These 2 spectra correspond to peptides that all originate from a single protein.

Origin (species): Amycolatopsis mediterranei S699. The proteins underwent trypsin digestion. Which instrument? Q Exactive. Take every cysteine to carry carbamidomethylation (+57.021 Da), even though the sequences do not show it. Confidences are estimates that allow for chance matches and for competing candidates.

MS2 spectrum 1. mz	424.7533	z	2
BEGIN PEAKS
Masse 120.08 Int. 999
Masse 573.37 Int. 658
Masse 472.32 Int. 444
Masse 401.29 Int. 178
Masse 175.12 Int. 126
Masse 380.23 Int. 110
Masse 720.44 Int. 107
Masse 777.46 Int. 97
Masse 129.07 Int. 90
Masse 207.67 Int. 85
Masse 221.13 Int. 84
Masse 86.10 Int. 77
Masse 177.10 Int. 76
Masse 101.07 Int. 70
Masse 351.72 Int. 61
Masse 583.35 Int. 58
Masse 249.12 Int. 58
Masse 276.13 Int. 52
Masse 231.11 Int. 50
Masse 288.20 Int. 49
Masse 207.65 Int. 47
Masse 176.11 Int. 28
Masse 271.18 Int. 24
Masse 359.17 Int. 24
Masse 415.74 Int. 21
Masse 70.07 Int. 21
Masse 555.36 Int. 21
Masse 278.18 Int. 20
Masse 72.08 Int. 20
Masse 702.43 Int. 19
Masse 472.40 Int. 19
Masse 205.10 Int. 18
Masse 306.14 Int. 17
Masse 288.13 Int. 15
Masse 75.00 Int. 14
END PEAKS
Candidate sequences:
1) AGFTALLR [0.99]
Fragment ions:
ion	m/z
imm(L/I)	86.10
a2+	101.07
imm(F)	120.08
b2+	129.07
y1+	175.12
internal GF-CO	177.10
internal GF	205.10
internal FT-CO	221.13
internal FT-H2O	231.11
internal FT	249.12
y2-NH3+	271.18
b3+	276.13
y5-H2O++	278.18
internal GFT-H2O	288.13
y2+	288.20
internal GFT	306.14
y6-H2O++	351.72
b4-H2O+	359.17
y7-H2O++	380.23
y3+	401.29
precursor-H2O++	415.74
y4+	472.32
y5-H2O+	555.36
y5+	573.37
y6-H2O+	702.43
y6+	720.44
y7+	777.46

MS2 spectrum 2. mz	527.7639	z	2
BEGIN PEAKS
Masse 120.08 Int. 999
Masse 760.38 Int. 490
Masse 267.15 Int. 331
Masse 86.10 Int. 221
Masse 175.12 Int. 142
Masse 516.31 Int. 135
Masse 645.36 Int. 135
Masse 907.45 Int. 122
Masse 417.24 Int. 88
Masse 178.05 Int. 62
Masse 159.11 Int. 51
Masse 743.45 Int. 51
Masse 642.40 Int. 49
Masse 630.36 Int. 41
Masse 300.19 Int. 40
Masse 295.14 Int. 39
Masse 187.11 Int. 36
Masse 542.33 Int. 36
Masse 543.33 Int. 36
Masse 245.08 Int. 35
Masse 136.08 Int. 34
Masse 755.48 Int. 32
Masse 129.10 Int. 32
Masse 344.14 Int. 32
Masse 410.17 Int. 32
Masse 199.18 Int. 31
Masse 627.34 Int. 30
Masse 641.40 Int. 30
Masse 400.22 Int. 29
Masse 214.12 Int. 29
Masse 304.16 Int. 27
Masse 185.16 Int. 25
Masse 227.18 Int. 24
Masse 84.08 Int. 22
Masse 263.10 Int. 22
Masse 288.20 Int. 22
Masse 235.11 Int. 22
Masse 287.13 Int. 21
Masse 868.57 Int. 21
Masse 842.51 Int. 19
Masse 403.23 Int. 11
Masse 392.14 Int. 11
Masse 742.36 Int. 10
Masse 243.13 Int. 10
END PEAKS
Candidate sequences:
1) FFDEVIER [0.99]
Fragment ions:
ion	m/z
imm(L/I)	86.10
imm(F)	120.08
y1+	175.12
internal FD-CO	235.11
internal IE	243.13
internal DE	245.08
internal FD	263.10
a2+	267.15
y2-NH3+	287.13
b2+	295.14
y2+	304.16
internal DEV	344.14
internal FDE	392.14
y3-NH3+	400.22
b3+	410.17
y3+	417.24
y4+	516.31
y5-H2O+	627.34
y5+	645.36
y6-H2O+	742.36
y6+	760.38
y7+	907.45

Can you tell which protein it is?
Cytochrome P450 (RAM_03150, A0A9R0NR61).

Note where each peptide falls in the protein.
FFDEVIER (194-201), AGFTALLR (357-364).

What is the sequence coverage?
16 of 396 residues; coverage 4%.